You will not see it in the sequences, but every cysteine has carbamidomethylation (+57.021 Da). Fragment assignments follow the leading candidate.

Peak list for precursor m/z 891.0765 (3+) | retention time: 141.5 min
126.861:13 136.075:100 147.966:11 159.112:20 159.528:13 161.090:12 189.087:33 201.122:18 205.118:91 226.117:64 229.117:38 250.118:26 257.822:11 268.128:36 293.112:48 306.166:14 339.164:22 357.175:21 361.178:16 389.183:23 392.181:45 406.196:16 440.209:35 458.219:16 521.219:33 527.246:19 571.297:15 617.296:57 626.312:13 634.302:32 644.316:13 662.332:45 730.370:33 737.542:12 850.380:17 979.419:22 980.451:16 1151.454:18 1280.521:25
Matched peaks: 136.075 immonium Y | 161.090 int ST-CO | 189.087 int ST | 201.122 a2 | 205.118 y2 | 226.117 int PQ | 229.117 b2 | 293.112 int EY | 306.166 y3 | 357.175 int PSTA | 389.183 int PQY | 392.181 b3 | 406.196 int YEL | 458.219 int PSTAT | 521.219 b4 | 634.302 b5 | 644.316 y7-H2O | 662.332 y7 | 730.370 int PQYLDL | 850.380 b7 | 979.419 b8 | 1151.454 b10 | 1280.521 b11
Sequence: VEYELSEEGDEPQYLDLPSTATSV - 90%
Modifications: none
Formula: C116H175N25O47
Calculated mass: 2670.2072 Da
Precursor mass error: +0.2 ppm
Matched intensity: 70%
Backbone bonds with an ion: 11 of 23
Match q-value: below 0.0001
From protein: Fibronectin (FN1, P02751)
Location: 752-775
Taxon: Homo sapiens
Neutral mass: 2670.208 Da
Specificity: one end was not made by the enzyme
Residues whose order the peaks leave open: V1-E2, S6-E7, G9-D10, P12-L17, P18-A21, S23-V24

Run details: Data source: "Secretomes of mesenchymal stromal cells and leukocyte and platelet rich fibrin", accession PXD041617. The specimen is from Homo sapiens. The study compares the secreted proteome of human bone marrow mesenchymal stromal cells with that of leukocyte- and platelet-rich fibrin, an established growth-factor therapy, in the context of wound healing and regeneration. Conditioned media from three donors per group were analysed by label-free quantitative proteomics, with an additional pooled sample per group. The sample: material: L-PRF conditioned medium; extract: conditioned medium, 3 kDa ultrafiltration. The enzyme used for digestion was trypsin. Fragment spectra were generated by HCD and measured on LTQ Orbitrap Elite.